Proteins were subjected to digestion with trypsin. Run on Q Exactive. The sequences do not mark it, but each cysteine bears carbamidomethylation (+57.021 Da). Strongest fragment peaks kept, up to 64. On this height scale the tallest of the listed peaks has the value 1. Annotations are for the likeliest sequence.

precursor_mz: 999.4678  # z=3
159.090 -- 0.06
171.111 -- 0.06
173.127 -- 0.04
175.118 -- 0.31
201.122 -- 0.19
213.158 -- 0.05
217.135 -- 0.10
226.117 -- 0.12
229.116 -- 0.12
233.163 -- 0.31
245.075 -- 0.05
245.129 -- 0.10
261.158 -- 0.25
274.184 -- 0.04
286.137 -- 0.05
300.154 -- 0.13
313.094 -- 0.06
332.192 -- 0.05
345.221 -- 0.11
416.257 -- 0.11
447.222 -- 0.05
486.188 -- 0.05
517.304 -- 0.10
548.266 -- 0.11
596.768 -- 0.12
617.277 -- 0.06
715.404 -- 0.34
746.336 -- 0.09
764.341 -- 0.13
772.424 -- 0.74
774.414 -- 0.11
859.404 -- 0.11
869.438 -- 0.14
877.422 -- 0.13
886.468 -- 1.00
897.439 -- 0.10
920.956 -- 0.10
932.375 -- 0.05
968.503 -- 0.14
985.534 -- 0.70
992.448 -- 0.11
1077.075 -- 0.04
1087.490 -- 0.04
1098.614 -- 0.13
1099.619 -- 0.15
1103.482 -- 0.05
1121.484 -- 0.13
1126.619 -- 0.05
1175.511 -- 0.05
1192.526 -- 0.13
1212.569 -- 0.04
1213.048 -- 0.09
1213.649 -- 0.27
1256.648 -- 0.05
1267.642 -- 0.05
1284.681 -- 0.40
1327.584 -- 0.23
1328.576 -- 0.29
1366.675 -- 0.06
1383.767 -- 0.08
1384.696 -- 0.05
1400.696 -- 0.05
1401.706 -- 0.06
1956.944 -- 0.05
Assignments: 175.118 = y1 +R, 274.184 = y2 +V, 345.221 = y3 +A, 416.257 = y4 +A, 517.304 = y5 +T, 715.404 = y7 +PT, 772.424 = y8 +G, 886.468 = y9 +N, 985.534 = y10 +V, 1098.614 = y11 +I, 1213.649 = y12 +D, 1284.681 = y13 +A, 261.158 = b2 +FI, 332.192 = b3 +A, 447.222 = b4 +D, 548.266 = b5 +T, 764.341 = b7 +SE, 877.422 = b8 +L, 992.448 = b9 +D, 1121.484 = b10 +E, 1192.526 = b11 +A, 869.438 = y9-NH3, 968.503 = y10-NH3, 1267.642 = y13-NH3, 746.336 = b7-H2O, 859.404 = b8-H2O, 1103.482 = b10-H2O, 233.163 = a2, 171.111 = int VA, 173.127 = int TV-CO, 201.122 = int TV, 213.158 = int IV, 229.116 = int LD, 245.075 = int DE, 286.137 = int VAD, 300.154 = int IAD, 1099.619 = y11 isotope
Candidate: FIADTSELDEACCTVADIVNGPTTAAVR, near certain, 99%
Modified residues: only the fixed ones; Error: -2.9 ppm; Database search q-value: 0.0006; Residues the ladder does not order: F1-I2, S6-E7, C12-V15, P22-T23